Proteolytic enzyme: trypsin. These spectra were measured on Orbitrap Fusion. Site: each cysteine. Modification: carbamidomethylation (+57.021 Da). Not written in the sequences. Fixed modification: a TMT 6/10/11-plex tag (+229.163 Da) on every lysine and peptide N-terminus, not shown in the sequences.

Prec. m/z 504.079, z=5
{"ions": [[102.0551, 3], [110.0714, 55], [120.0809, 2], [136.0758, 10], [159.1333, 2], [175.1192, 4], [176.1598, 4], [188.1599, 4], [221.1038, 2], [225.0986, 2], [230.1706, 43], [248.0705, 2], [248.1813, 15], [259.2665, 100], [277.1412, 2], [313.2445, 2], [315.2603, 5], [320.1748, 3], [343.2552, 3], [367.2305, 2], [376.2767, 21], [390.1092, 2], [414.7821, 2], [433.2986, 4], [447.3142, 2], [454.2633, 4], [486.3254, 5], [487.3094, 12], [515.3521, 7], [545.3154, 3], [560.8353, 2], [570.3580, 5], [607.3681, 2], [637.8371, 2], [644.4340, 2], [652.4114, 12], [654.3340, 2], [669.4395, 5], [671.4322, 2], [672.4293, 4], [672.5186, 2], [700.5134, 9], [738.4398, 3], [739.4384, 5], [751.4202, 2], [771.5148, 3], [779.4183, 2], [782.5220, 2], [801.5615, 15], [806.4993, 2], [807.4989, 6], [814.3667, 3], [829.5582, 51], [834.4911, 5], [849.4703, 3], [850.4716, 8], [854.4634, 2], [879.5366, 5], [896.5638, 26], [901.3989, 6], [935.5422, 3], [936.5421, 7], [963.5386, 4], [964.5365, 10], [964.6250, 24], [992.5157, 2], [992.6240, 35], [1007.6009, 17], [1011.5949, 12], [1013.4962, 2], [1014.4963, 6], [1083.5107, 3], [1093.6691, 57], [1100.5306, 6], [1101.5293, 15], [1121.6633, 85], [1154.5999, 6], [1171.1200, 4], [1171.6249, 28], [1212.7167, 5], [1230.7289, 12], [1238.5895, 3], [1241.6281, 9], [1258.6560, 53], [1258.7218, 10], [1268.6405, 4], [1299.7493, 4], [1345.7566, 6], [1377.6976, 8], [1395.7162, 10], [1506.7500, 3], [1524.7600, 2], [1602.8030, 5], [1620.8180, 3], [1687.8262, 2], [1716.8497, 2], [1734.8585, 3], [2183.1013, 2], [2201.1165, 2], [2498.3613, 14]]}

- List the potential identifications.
  IKEYEHSCDNLHRK
Certainty: 99%

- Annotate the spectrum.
  b5 at 1121.6633, a5 at 1093.6691, Imm-H at 110.0714, y8 at 1258.6560, b3 at 829.5582, tag ion at 230.1706, b4 at 992.6240, y7 at 1171.6249, y5 at 896.5638, a4 at 964.6250, y1 at 376.2767, a3 at 801.5615, a6 at 1230.7289, KE internal at 487.3094, y3-NH3 at 652.4114, y6 at 1011.5949, Imm-Y at 136.0758, b6 at 1258.7218, y9 at 1395.7162, b2 at 700.5134, y8-NH3 at 1241.6281, y9-H2O at 1377.6976, y2-NH3 at 515.3521, y7-NH3 at 1154.5999, b7 at 1345.7566, b9-H2O at 1602.8030, y3 at 669.4395, a1 at 315.2603, y5-NH3 at 879.5366, b10 at 1734.8585, Imm-E at 102.0551, b1 at 343.2552, y10-H2O at 1506.7500, b9 at 1620.8180, a2 at 672.5186, y10 at 1524.7600, y4 at 782.5220, b10-H2O at 1716.8497, SC internal at 248.0705, HS internal at 225.0986, KEYE internal at 779.4183, CDN internal at 390.1092, y11 at 1687.8262

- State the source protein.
  UPF0111 protein YkaA (ykaA, O34454), residues 145 to 158.